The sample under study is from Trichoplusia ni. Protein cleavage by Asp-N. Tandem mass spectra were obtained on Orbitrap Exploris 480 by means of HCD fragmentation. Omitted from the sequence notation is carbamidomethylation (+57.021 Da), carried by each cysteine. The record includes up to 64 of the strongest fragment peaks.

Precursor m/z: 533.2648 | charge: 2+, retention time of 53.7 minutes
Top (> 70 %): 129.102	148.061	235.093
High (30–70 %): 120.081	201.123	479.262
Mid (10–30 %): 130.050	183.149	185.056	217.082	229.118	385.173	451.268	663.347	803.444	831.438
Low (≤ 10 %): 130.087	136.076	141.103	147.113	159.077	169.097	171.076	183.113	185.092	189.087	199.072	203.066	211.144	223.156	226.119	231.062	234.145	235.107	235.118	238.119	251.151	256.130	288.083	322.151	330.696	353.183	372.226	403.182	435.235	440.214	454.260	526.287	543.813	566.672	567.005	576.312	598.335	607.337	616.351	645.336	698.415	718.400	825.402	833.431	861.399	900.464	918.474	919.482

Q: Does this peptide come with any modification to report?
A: None to report.

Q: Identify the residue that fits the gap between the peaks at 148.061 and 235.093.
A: For a gap of 87.032, the match is serine (S), with residue mass 87.032.

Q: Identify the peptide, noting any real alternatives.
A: DLLHPSPASE
P(correct): 99%

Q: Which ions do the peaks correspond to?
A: 130.050 y1-H2O | 141.103 internal PA-CO | 148.061 y1 | 159.077 internal AS | 169.097 internal PA | 185.092 internal PS | 201.123 a2 | 217.082 y2-H2O | 223.156 internal LH-CO | 229.118 b2 | 235.093 y2 | 235.118 internal HP | 238.119 internal SPA-H2O | 251.151 internal LH | 256.130 internal SPA | 322.151 internal HPS | 353.183 internal PSPA | 385.173 y4-H2O | 403.182 y4 | 435.235 internal LHPS | 440.214 internal PSPAS | 451.268 a4 | 479.262 b4 | 576.312 b5 | 645.336 b6-H2O | 663.347 b6 | 803.444 a8 | 831.438 b8 | 900.464 b9-H2O | 918.474 b9 | 919.482 b9 13C

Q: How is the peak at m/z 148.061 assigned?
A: m/z 148.061 is due to y1, that is, the last residue (E), charge 1+.